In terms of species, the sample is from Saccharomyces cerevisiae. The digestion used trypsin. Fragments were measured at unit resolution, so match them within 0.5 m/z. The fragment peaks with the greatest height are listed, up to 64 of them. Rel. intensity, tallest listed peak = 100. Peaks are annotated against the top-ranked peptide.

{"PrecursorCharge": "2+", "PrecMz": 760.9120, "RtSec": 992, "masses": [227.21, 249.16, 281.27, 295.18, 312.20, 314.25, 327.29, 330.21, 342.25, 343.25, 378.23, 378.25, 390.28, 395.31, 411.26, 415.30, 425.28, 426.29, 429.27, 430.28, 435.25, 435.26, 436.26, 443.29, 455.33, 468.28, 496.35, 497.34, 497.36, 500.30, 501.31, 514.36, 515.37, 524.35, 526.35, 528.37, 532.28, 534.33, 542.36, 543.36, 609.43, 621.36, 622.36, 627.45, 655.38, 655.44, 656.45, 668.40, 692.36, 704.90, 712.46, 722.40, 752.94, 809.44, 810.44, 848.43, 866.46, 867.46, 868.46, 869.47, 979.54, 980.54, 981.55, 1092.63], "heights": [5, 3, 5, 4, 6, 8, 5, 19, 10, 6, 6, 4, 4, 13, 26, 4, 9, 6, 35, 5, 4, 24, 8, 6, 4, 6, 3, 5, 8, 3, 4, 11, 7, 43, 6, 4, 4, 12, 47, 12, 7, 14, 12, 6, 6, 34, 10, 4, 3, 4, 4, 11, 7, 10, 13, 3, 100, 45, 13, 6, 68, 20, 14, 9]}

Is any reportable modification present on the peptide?
No, nothing to report.

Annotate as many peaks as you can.
y4 = 378.23, y5 +G = 435.26, y6 +V = 534.33, y7 +S = 621.36, y8 +T = 722.40, y9 +S = 809.44, y10 +G = 866.46, y11 +L = 979.54, y12 +L = 1092.63, b3 +LVE = 342.25, b4 +S = 429.27, b5 +L = 542.36, b6 +L = 655.44, b7 +G = 712.46, y10-H2O = 848.43, b4-H2O = 411.26, b5-H2O = 524.35, a3 = 314.25, a5 = 514.36, a6 = 627.45, b4 isotope = 430.28, y5 isotope = 436.26, b5 isotope = 543.36, b6 isotope = 656.45, y10 isotope = 867.46, y11 isotope = 980.54

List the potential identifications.
- LVESLLGSTSVGSGSK: 99%

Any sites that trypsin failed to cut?
No, none.